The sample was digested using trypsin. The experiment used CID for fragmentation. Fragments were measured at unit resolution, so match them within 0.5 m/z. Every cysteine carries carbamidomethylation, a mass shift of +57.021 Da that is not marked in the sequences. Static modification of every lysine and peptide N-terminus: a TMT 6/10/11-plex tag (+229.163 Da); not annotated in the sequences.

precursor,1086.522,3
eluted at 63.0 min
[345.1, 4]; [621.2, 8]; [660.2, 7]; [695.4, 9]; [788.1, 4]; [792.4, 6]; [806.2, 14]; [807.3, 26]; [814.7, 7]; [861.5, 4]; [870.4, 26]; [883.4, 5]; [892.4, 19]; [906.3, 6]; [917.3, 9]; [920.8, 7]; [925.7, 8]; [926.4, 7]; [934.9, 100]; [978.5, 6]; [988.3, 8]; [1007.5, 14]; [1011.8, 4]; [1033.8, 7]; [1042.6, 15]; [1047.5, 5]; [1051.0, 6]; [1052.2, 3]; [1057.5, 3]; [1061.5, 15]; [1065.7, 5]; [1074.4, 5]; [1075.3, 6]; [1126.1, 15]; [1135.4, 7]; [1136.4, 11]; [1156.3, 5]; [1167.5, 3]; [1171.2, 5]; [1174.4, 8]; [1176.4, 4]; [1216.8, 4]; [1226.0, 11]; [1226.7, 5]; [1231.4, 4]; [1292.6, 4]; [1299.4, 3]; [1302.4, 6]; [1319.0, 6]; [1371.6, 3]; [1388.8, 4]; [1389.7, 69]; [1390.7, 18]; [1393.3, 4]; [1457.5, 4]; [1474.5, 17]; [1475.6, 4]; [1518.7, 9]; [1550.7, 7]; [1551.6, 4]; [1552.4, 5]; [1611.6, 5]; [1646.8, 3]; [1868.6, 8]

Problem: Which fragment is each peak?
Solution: 934.9 b17²⁺; 1389.7 y12; 870.4 b16²⁺; 807.3 y6; 892.4 y15²⁺; 1390.7 y12 isotope; 1474.5 b14; 1042.6 y19²⁺; 1126.1 b21²⁺; 1061.5 b20²⁺; 1007.5 y8; 806.2 b15²⁺; 1226.0 b23²⁺; 1136.4 y9; 1518.7 y13; 917.3 b7; 695.4 y12²⁺ or y19³⁺; 1868.6 b17; 1174.4 b10; 621.2 y4; 988.3 b8; 1135.4 y21²⁺; 660.2 b4; 906.3 y7; 1302.4 b12; 978.5 y17²⁺; 1319.0 b25²⁺; 1075.3 b9; 1171.2 y22²⁺; 883.4 y15-H2O²⁺; 1611.6 b15; 1176.4 b22²⁺; 1475.6 b14 isotope; 345.1 b1; 1231.4 b11; 1292.6 y11; 1011.8 b19²⁺; 788.1 b6; 1167.5 b22-H2O²⁺; 1646.8 y14; 1371.6 y12-H2O

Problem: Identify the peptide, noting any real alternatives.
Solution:
#1 DEGEGAEASVGAGDHQEPGVETVGESASK, 99%